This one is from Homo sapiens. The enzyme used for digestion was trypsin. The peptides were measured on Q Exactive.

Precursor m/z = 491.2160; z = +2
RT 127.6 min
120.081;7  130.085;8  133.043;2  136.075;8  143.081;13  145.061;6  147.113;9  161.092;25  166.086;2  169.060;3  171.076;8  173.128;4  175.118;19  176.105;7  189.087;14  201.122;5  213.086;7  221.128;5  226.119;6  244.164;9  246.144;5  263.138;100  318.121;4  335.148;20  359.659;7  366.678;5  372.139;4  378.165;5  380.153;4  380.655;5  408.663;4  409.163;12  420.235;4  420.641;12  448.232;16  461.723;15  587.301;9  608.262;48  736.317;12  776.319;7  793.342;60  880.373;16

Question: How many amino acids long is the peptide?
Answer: It has 8 residues.

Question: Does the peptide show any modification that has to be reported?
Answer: Yes, the peptide bears carbamidomethylation on C5 and carbamidomethylation on C7.

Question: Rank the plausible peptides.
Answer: TSGQC[+57.0215]LC[+57.0215]R, probability 99%

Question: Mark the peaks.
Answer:
133.043  immonium C(cam)
145.061  SG internal
161.092  a2
171.076  b2-18
175.118  y1
189.087  b2
318.121  y2-17
335.148  y2
448.232  y3
608.262  y4
736.317  y5
776.319  y6-17
793.342  y6
880.373  y7